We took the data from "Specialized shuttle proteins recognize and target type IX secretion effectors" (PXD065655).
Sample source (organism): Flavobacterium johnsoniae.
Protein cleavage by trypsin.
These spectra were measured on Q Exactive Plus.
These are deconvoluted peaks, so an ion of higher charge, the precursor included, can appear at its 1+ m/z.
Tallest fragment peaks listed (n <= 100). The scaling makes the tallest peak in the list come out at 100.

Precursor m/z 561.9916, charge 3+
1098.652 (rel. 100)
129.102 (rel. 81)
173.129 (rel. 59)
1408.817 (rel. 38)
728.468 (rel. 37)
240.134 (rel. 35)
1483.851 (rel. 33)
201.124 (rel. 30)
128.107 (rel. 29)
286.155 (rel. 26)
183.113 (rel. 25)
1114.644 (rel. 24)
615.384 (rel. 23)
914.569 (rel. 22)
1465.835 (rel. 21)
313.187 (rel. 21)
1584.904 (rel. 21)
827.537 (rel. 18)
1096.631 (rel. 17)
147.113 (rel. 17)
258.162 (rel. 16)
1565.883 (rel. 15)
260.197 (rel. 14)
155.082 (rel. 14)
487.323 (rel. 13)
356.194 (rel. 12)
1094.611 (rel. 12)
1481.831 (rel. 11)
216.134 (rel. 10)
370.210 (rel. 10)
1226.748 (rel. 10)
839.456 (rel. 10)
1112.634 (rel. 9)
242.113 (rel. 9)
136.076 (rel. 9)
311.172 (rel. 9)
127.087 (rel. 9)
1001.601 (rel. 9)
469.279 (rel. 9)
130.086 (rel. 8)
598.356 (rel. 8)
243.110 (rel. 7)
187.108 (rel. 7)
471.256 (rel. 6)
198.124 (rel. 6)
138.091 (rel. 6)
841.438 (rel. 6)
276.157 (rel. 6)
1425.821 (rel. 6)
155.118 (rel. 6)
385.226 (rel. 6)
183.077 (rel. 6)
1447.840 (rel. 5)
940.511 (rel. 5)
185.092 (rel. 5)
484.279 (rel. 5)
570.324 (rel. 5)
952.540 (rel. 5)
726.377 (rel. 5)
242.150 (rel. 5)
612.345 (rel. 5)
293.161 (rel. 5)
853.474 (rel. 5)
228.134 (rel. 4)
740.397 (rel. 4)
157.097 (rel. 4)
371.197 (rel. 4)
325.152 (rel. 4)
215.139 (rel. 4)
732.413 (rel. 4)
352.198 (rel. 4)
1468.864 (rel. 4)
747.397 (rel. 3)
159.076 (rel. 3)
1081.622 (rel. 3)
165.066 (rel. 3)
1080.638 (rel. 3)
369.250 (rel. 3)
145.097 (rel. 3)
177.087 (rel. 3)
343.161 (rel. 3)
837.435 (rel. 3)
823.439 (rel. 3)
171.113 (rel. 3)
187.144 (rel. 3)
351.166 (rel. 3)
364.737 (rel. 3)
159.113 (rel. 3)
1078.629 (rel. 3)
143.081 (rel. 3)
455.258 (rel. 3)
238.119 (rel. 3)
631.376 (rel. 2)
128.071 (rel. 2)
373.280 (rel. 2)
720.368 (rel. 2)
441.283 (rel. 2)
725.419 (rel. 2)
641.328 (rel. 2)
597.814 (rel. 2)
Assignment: VTGP(ox)SKPSSVIQNIIK, probability 70%; else other, probability 30%
Precursor neutral mass: 1682.953 Da
Assignments: 129.102 = y1-H2O, 130.086 = y1-NH3, 147.113 = y1, 157.097 = internal PS-CO, 159.076 = internal TG, 159.113 = internal SV-CO, 173.129 = a2, 183.113 = b2-H2O, 185.092 = internal PS, 187.108 = internal SV, 187.144 = y3(2+), 198.124 = internal SK-H2O, 201.124 = b2, 216.134 = internal SK, 228.134 = internal NI, 240.134 = b3-H2O, 242.150 = internal IQ, 243.110 = internal QN, 260.197 = y2, 313.187 = internal SKP, 356.194 = internal IQN, 364.737 = y6(2+), 371.197 = b4, 373.280 = y3, 469.279 = internal IQNI, 484.279 = internal PSSVI, 487.323 = y4, 598.356 = y5-NH3, 615.384 = y5, 728.468 = y6, 827.537 = y7, 914.569 = y8, 1001.601 = y9, 1080.638 = y10-H2O, 1081.622 = y10-NH3, 1098.652 = y10, 1226.748 = y11, 1408.817 = y13-H2O, 1465.835 = y14-H2O, 1483.851 = y14, 1584.904 = y15